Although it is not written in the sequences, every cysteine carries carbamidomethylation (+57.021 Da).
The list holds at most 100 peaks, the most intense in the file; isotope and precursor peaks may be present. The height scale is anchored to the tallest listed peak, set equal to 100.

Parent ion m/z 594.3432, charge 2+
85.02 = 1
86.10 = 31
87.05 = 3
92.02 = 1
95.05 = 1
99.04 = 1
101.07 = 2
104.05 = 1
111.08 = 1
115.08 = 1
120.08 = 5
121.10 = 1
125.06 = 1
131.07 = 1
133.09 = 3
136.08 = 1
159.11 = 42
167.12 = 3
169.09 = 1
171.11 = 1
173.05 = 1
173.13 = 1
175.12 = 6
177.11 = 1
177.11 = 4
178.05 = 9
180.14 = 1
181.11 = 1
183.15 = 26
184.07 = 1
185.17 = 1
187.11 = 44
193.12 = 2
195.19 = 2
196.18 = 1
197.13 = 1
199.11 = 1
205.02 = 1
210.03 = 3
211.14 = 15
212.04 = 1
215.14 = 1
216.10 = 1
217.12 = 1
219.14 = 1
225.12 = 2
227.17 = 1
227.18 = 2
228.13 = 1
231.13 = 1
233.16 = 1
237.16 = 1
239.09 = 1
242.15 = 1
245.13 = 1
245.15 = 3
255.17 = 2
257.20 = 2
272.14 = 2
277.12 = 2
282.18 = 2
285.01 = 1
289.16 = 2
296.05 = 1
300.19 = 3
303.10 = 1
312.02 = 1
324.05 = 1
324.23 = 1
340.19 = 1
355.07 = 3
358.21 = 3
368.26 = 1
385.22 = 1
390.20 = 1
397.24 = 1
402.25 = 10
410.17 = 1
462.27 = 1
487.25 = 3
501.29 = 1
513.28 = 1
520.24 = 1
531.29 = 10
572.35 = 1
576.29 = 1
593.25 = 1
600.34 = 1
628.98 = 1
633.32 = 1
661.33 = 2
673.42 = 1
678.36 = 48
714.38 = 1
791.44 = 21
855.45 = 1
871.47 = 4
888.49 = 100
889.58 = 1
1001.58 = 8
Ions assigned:
86.10,L/I immonium
120.08,F immonium
159.11,a2
175.12,y1
183.15,int LP-CO
187.11,b2
211.14,int LP
228.13,int LN
272.14,y2-NH3
277.12,int FE
282.18,b3-H2O
289.16,y2
300.19,b3
324.23,int LPL
358.21,int PLF
385.22,y3-NH3
390.20,int LFE
397.24,b4
402.25,y3
487.25,int PLFE
501.29,y8++
513.28,y4-H2O
531.29,y4
600.34,int PLFEL
661.33,y5-NH3
678.36,y5
714.38,int PLFELN
791.44,y6
871.47,y7-NH3
888.49,y7
1001.58,y8
Call: SVLPLFELNR (confidence 99%)
Modified residues: none | Formula: C55H90N14O15 | Theoretical neutral mass: 1186.6710 Da | Precursor error: +0.7 ppm | Bonds covered: 8 of 9 | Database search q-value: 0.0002

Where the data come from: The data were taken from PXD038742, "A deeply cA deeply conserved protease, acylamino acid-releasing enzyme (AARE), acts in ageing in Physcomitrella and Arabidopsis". Sample conditions: organism: Physcomitrella patens. The proteins had been digested by trypsin. Data were collected on Q Exactive.